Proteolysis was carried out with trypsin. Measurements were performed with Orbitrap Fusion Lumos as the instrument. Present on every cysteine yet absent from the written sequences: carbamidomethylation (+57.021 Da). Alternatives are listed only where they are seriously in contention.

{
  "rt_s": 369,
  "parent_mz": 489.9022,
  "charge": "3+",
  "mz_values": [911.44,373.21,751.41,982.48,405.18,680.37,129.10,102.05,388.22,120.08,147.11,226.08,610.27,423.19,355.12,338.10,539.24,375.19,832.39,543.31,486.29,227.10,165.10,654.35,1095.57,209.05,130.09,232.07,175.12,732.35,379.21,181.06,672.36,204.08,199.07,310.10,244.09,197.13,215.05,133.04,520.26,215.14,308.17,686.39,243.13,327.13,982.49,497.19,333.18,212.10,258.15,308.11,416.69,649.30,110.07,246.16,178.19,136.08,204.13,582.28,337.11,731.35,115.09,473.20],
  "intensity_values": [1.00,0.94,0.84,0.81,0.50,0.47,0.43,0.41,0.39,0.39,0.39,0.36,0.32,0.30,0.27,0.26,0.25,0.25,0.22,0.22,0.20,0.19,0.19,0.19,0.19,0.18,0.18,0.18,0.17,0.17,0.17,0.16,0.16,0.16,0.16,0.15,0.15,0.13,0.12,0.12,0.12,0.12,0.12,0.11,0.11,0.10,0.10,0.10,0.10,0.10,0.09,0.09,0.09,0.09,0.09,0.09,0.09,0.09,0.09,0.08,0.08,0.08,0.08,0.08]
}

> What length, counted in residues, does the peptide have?
Its length is 13 residues.

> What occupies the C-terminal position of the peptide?
Lysine, i.e. K.

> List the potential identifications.
ENELACAGHLPEK [0.99]

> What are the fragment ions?
147.11  y1
373.21  y3
486.29  y4
680.37  y6
751.41  y7
911.44  y8
982.48  y9
1095.57  y10
244.09  b2
129.10  y1-H2O
130.09  y1-NH3
258.15  y2-H2O
226.08  b2-H2O
355.12  b3-H2O
102.05  a1
204.08  AC-CO internal
215.14  EL-CO internal
227.10  PE internal
232.07  AC internal
243.13  EL internal
308.17  GHL internal
379.21  AGHL internal
110.07  immonium H
133.04  immonium C(cam)

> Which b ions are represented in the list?
b2.

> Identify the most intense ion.
m/z 911.44 is due to y8, that is, the last 8 residues (CAGHLPEK), charge 1+.